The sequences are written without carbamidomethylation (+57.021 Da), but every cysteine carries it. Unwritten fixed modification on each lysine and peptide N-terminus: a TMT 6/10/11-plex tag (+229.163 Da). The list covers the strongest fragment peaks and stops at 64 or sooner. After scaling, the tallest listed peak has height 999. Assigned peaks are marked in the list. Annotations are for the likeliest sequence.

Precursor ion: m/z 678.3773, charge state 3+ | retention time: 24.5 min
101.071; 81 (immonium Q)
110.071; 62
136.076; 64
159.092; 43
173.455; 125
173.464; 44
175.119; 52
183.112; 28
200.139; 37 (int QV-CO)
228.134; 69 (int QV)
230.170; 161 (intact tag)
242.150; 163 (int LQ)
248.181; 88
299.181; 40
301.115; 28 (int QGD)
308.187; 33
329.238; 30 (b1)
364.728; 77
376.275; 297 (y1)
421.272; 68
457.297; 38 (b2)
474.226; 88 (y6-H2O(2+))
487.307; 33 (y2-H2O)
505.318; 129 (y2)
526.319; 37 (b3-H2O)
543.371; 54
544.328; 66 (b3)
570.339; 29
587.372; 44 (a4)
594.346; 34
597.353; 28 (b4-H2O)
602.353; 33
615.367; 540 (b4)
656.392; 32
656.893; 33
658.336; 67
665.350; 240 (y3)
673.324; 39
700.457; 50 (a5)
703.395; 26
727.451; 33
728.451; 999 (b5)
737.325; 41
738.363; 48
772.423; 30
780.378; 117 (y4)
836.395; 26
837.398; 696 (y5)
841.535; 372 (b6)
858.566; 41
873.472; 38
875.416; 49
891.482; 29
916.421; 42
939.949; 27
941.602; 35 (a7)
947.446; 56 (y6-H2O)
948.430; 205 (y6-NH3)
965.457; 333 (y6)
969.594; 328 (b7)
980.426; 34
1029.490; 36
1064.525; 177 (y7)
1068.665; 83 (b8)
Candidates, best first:
  VQSAILQVQGDCEK, probability 99%
Modified residues: only the fixed ones
Formula: C81[13C]8H151N21[15N]2O28S
Theoretical neutral mass: 2032.1029 Da
Bond coverage: 13 of 13
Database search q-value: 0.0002
Protein match: Glutamine-rich protein 2 (QRICH2, Q9H0J4)
Position in protein: 1263-1276
Species: Homo sapiens
Measured neutral mass: 2032.110 Da

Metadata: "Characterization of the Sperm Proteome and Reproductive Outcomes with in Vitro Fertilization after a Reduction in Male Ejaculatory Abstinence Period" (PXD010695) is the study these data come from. Sample origin: Homo sapiens. Sample conditions: material: sperm from semen; clinical group: normal. The digestion used trypsin. Instrument: Orbitrap Fusion (fragmentation by HCD).